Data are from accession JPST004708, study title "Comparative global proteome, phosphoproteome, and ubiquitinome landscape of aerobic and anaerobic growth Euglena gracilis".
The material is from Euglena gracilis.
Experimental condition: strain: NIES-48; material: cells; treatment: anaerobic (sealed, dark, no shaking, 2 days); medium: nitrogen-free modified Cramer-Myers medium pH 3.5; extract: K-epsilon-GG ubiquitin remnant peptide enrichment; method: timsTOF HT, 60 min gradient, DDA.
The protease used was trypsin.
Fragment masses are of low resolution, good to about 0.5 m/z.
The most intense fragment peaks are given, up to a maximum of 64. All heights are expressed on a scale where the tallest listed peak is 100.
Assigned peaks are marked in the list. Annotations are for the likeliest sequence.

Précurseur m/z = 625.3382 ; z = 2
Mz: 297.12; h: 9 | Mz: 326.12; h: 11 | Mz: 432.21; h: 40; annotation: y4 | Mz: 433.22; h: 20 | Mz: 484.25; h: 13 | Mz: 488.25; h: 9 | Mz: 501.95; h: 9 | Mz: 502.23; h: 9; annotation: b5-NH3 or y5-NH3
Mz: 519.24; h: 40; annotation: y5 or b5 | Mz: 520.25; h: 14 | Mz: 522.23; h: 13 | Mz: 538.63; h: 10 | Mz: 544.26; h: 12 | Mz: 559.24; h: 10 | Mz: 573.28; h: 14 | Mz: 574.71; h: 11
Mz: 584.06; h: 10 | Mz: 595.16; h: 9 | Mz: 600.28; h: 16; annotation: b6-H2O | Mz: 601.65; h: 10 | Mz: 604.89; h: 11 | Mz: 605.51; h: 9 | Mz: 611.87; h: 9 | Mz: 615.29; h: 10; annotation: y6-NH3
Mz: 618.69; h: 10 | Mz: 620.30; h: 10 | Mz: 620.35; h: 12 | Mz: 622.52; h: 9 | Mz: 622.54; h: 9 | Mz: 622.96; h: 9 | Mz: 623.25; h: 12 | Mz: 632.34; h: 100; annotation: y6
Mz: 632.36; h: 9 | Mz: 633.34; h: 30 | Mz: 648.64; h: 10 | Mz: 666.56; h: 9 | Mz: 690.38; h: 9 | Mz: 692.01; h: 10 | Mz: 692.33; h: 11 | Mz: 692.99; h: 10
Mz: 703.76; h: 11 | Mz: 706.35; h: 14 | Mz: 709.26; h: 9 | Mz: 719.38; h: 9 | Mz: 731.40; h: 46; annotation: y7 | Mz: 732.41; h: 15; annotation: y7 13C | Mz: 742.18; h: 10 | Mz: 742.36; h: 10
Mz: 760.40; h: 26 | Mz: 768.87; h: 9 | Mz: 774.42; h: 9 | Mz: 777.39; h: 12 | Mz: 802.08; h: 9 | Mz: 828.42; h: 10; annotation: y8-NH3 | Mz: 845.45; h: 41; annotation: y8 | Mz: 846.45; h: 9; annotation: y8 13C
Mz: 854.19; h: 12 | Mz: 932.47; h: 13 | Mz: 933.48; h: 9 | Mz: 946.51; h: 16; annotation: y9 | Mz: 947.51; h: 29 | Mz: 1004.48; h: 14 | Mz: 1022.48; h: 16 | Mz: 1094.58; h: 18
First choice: GVFTNVISPSTK (prob. 99%)
Formula: C56H92N14O18
Calculated monoisotopic mass: 1248.6714 Da
Error: -7.6 ppm
Cleavages seen: 5 of 11
Source protein: Sedoheptulose-1,7-bisphosphatase, chloroplastic (SBP, A3QSS1)
Location: 732-743
Neutral mass: 1248.662 Da